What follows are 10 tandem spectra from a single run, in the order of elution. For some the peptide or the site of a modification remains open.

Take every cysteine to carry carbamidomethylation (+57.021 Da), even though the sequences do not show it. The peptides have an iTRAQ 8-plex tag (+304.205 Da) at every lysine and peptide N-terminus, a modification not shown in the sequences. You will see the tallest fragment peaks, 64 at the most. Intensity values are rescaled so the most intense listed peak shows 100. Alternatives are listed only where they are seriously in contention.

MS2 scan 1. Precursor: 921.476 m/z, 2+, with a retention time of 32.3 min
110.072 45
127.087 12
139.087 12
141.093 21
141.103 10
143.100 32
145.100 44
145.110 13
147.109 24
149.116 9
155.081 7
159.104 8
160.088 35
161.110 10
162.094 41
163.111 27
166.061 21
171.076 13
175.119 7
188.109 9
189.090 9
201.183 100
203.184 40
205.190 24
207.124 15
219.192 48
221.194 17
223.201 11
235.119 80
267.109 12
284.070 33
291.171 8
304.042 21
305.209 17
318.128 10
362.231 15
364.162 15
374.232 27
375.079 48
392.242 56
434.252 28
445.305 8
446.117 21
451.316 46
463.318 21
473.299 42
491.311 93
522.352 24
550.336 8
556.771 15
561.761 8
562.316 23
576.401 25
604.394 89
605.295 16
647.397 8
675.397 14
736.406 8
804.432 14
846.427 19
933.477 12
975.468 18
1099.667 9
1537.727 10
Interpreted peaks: 305.21 (intact tag), 434.25 (b(1)), 451.32 (y(1)), 522.35 (y(2)), 562.32 (b(2)), 647.40 (a(3)), 675.40 (b(3)), 804.43 (b(4)), 933.48 (b(5))
Possible sequences:
1. EQLEEEEEAK | highly likely
Matched intensity: 12%; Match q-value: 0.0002; Protein's organism: Homo sapiens; Precursor neutral mass: 1840.937 Da; Stretches of unproven order: none

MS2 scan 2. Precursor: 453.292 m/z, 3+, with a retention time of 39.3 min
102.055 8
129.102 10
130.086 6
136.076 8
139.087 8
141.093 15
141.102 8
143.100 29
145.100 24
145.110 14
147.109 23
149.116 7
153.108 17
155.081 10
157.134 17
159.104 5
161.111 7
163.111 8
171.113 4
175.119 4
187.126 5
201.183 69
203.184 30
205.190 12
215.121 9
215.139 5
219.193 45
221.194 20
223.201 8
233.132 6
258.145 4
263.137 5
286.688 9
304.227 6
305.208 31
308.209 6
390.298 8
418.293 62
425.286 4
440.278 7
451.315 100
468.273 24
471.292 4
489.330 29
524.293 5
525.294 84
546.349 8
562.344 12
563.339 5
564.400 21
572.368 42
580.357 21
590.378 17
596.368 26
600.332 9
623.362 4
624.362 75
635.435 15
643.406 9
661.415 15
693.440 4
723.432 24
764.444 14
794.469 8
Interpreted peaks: 136.08 (Y immonium), 305.21 (intact tag), 440.28 (a(1)), 451.32 (y(1)), 468.27 (b(1)), 525.29 (b(2)), 564.40 (y(2)), 596.37 (a(3)), 624.36 (b(3)), 635.44 (y(3)), 723.43 (b(4)), 794.47 (b(5))
Possible sequences:
1. YGVVALK | almost certain
Matched intensity: 37%; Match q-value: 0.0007; Protein's organism: Homo sapiens; Precursor neutral mass: 1356.854 Da; Stretches of unproven order: none

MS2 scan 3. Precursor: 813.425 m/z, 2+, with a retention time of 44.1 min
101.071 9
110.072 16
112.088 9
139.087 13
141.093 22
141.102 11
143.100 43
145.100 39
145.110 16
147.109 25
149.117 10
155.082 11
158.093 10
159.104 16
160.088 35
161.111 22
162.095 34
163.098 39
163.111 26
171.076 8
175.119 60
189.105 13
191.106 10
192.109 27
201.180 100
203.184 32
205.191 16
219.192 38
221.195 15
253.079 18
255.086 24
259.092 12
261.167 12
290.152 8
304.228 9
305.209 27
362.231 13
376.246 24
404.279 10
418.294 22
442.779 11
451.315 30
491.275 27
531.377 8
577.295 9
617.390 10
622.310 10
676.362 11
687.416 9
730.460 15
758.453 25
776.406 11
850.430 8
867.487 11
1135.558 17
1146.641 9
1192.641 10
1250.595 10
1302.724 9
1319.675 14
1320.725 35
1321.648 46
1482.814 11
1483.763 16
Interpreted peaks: 101.07 (Q immonium), 112.09 (R-NH3 immonium), 158.09 (y(1)-NH3), 175.12 (y(1)), 305.21 (intact tag), 376.25 (b(1)), 491.28 (b(2)), 622.31 (b(3)), 776.41 (y(6)), 850.43 (b(5)), 1135.56 (y(9)), 1250.60 (y(10))
Possible sequences:
1. ADMVETQQLMR | highly likely
Matched intensity: 18%; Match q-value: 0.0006; Protein's organism: Homo sapiens; Precursor neutral mass: 1624.835 Da; Stretches of unproven order: V4-E5, T6-M10

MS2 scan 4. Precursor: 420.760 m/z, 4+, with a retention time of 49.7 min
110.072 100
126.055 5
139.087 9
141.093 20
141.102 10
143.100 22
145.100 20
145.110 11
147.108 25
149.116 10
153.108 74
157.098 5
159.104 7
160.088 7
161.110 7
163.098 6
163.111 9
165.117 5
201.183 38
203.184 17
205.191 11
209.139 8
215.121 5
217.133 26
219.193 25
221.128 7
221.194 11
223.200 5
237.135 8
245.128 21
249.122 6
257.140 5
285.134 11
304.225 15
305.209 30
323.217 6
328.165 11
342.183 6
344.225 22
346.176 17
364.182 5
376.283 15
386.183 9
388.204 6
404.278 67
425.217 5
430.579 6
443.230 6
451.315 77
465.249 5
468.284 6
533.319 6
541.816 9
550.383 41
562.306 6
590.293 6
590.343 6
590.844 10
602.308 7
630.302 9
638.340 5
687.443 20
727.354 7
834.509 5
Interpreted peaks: 110.07 (H immonium), 305.21 (intact tag), 328.17 (int. PFT-H2O), 344.23 (y(3) 2+), 346.18 (int. PFT), 376.28 (a(1)), 386.18 (int. TFH), 404.28 (b(1)), 443.23 (int. PPFT), 451.32 (y(1)), 468.28 (y(5) 2+), 541.82 (y(6) 2+), 550.38 (y(2)), 590.29 (int. PPFTF), 590.34 (y(7) 2+), 630.30 (int. PFTFH), 687.44 (y(3)), 727.35 (int. PPFTFH), 834.51 (y(4))
Possible sequences:
1. VPPFTFHVK | highly likely
Matched intensity: 46%; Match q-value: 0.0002; Protein's organism: Homo sapiens; Precursor neutral mass: 1679.011 Da; Stretches of unproven order: none

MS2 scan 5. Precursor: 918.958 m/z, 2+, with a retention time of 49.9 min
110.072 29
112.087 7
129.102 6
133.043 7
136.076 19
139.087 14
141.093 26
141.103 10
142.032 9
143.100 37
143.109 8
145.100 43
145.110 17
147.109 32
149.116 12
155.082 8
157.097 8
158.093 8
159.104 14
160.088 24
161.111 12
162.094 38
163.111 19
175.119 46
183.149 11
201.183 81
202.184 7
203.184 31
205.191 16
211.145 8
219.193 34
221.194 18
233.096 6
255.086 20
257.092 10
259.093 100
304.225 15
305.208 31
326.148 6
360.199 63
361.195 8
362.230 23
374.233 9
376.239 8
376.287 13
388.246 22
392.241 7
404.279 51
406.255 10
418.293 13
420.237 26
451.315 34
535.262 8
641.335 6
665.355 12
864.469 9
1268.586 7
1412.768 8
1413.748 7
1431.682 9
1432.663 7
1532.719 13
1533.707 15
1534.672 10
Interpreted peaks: 112.09 (R-NH3 immonium), 136.08 (Y immonium), 158.09 (y(1)-NH3), 175.12 (y(1)), 360.20 (y(3)), 406.26 (b(1)), 864.47 (y(7)), 1268.59 (y(11)), 1431.68 (y(12))
Possible sequences:
1. TYGESMLYLDGQR | highly likely
Matched intensity: 14%; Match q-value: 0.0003; Protein's organism: Homo sapiens; Precursor neutral mass: 1835.901 Da; Stretches of unproven order: G3-M6, L7-D10, G11-Q12

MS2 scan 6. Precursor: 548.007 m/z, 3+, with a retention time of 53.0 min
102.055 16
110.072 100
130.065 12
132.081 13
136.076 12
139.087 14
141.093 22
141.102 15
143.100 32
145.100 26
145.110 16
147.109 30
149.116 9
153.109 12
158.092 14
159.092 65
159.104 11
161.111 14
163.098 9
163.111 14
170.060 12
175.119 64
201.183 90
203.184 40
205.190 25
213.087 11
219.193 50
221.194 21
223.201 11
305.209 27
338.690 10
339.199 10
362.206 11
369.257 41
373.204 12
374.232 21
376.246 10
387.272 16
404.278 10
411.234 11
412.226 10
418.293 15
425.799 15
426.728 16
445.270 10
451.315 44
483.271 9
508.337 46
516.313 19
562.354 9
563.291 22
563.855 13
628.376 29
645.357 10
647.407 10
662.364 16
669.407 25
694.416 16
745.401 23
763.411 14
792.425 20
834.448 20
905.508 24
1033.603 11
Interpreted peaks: 102.06 (E immonium), 158.09 (y(1)-NH3), 175.12 (y(1)), 369.26 (b(1) 2+), 387.27 (y(3)), 425.80 (b(2) 2+), 516.31 (y(4)), 563.86 (b(4) 2+), 628.38 (b(5) 2+), 645.36 (y(5)), 792.43 (y(6)), 905.51 (y(7))
Possible sequences:
1. KLFEELVR | almost certain
Matched intensity: 20%; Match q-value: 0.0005; Protein's organism: Homo sapiens; Precursor neutral mass: 1640.999 Da; Stretches of unproven order: L6-V7

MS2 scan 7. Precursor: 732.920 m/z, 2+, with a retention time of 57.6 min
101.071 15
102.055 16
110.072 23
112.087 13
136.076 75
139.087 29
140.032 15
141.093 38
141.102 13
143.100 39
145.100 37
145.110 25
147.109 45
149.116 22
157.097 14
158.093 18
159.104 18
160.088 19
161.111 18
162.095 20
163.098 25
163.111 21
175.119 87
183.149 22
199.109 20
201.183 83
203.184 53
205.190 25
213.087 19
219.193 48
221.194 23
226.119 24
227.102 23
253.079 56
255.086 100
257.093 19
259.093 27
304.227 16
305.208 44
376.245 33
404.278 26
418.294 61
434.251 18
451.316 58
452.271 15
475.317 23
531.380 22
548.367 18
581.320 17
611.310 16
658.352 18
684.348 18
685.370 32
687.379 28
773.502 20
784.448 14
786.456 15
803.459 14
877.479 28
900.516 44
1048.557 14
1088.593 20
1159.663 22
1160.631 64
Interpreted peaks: 102.06 (E immonium), 112.09 (R-NH3 immonium), 158.09 (y(1)-NH3), 175.12 (y(1)), 434.25 (y(8)-NH3 2+), 581.32 (b(2)), 658.35 (y(6))
Possible sequences:
1. FEILPEGSLR | more likely than not
2. LLLEQM[Oxidation]ELR | less likely
Another sequence also explains some of the peaks.
Precursor neutral mass: 1463.825 Da

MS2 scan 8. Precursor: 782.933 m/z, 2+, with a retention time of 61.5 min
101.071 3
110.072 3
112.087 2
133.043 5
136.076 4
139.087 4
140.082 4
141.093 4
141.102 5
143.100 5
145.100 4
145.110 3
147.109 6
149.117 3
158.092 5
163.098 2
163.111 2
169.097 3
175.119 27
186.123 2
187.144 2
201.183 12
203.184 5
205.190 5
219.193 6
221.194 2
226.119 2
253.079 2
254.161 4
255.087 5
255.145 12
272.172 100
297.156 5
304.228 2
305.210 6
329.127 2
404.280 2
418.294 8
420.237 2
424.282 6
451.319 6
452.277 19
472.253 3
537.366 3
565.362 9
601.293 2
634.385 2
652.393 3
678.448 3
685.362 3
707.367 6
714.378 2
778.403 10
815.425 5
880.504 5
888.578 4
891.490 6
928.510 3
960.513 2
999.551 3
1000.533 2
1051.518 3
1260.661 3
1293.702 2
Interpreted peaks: 101.07 (Q immonium), 112.09 (R-NH3 immonium), 158.09 (y(1)-NH3), 175.12 (y(1)), 254.16 (y(2)-H2O), 255.15 (y(2)-NH3), 272.17 (y(2)), 305.21 (intact tag), 424.28 (a(1)), 452.28 (b(1)), 537.37 (a(2)), 565.36 (b(2)), 634.39 (b(3)-H2O), 652.39 (b(3)), 685.36 (y(6)), 880.50 (b(5)), 1293.70 (b(9))
Possible sequences:
1. FLSLDLQGDPR | almost certain
Matched intensity: 53%; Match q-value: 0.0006; Protein's organism: Homo sapiens; Precursor neutral mass: 1563.851 Da; Stretches of unproven order: L4-D5, L6-D9

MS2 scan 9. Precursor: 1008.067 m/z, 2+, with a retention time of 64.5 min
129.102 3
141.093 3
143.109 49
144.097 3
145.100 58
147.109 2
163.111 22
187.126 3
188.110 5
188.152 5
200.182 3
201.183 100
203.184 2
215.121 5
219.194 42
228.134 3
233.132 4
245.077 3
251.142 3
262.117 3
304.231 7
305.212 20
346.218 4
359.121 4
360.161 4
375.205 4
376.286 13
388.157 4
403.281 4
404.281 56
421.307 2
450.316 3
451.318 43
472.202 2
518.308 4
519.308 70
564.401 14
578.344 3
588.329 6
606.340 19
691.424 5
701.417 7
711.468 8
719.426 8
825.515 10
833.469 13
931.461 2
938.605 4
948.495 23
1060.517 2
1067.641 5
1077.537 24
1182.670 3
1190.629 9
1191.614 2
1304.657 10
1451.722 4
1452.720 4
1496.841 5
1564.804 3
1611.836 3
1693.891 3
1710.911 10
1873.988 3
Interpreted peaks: 228.13 (int. LN), 245.08 (int. DE), 262.12 (int. NF), 305.21 (intact tag), 359.12 (int. NDE), 375.21 (int. INF), 376.29 (a(1)), 404.28 (b(1)), 451.32 (y(1)), 472.20 (int. LNDE), 519.31 (b(2)), 564.40 (y(2)), 578.34 (a(3)), 588.33 (b(3)-H2O), 606.34 (b(3)), 701.42 (b(4)-H2O), 711.47 (y(3)), 719.43 (b(4)), 825.52 (y(4)), 833.47 (b(5)), 931.46 (b(6)-NH3), 938.61 (y(5)), 948.50 (b(6)), 1060.52 (b(7)-NH3), 1067.64 (y(6)), 1077.54 (b(7)), 1182.67 (y(7)), 1190.63 (b(8)), 1304.66 (b(9)), 1451.72 (b(10)), 1452.72 (b(10) isotope), 1496.84 (y(10)), 1564.80 (b(11)), 1611.84 (y(11))
Possible sequences:
1. VDSLNDEINFLK | almost certain
Matched intensity: 53%; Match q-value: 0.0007; Protein's organism: Homo sapiens; Precursor neutral mass: 2014.119 Da; Stretches of unproven order: none

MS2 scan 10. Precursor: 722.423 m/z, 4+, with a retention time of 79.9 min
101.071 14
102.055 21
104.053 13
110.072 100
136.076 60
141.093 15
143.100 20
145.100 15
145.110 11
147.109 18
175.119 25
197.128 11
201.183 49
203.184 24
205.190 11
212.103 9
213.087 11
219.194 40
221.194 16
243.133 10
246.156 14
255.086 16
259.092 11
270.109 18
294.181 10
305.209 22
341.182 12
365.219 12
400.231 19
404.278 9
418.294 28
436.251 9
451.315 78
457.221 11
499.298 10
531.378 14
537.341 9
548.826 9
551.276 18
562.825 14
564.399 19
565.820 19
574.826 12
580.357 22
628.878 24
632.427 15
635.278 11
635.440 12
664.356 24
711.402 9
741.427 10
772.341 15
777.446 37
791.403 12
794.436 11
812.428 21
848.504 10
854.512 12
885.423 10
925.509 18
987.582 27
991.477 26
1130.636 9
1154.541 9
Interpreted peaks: 101.07 (Q immonium), 102.06 (E immonium), 305.21 (intact tag), 418.29 (b(1)), 451.32 (y(1)), 531.38 (b(2)), 564.40 (y(2)), 580.36 (y(8) 2+), 628.88 (y(9) 2+), 632.43 (b(3)), 635.44 (y(3)), 848.50 (b(5)), 1130.64 (b(8)-H2O)
Possible sequences:
1. LLTESVNSVIAQAPPVAQEALK | highly likely
Matched intensity: 24%; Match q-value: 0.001; Protein's organism: Homo sapiens; Precursor neutral mass: 2885.663 Da; Stretches of unproven order: E4-S5, V6-A13, P15-E19

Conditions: In terms of species, the sample is from Homo sapiens. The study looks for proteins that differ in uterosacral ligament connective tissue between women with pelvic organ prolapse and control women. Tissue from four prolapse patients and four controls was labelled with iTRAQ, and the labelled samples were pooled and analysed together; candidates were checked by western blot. Conditions of this sample: material: uterosacral ligament connective tissue. Digestion: trypsin. Acquired on Q Exactive.